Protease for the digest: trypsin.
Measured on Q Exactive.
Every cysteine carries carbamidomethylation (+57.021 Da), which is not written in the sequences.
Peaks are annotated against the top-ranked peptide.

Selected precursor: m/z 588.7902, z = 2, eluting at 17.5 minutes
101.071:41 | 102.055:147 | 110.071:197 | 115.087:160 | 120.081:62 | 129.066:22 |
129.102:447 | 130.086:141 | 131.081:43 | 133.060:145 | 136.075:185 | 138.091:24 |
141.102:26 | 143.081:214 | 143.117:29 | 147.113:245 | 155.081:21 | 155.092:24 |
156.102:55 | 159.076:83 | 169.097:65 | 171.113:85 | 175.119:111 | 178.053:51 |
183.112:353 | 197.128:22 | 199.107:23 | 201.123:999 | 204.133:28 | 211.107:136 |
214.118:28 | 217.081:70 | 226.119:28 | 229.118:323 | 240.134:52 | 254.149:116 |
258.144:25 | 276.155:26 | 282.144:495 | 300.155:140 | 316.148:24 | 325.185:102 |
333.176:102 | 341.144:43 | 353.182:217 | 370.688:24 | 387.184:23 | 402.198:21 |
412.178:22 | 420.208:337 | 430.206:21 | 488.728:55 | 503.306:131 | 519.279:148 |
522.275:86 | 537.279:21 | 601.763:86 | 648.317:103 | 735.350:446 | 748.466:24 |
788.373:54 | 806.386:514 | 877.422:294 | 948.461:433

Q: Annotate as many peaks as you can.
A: 147.113 is y1, 276.155 is y2, 333.176 is y3, 420.208 is y4, 519.279 is y5, 648.317 is y6, 735.350 is y7, 806.386 is y8, 877.422 is y9, 948.461 is y10, 229.118 is b2, 300.155 is b3, 129.102 is y1-18, 130.086 is y1-17, 258.144 is y2-18, 316.148 is y3-17, 402.198 is y4-18, 788.373 is y8-18, 430.206 is y9-18(2+), 211.107 is b2-18, 282.144 is b3-18, 353.182 is b4-18, 102.055 is a1, 201.123 is a2, 115.087 is AA-28 internal, 131.081 is AS-28 internal, 143.081 is AA internal, 143.117 is VA-28 internal, 159.076 is AS internal, 171.113 is VA internal, 214.118 is AAA internal, 217.081 is SE internal, 387.184 is ASEV internal

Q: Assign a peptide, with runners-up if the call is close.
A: {"EVAAASEVSGEK": "high, 99%"}

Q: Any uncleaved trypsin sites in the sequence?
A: Zero.

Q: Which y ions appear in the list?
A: y1, y2, y3, y4, y5, y6, y7, y8, y9 and y10.

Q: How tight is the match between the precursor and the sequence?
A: A theoretical m/z of 588.7908 puts the error at -1.0 ppm.

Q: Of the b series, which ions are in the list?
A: b2 and b3.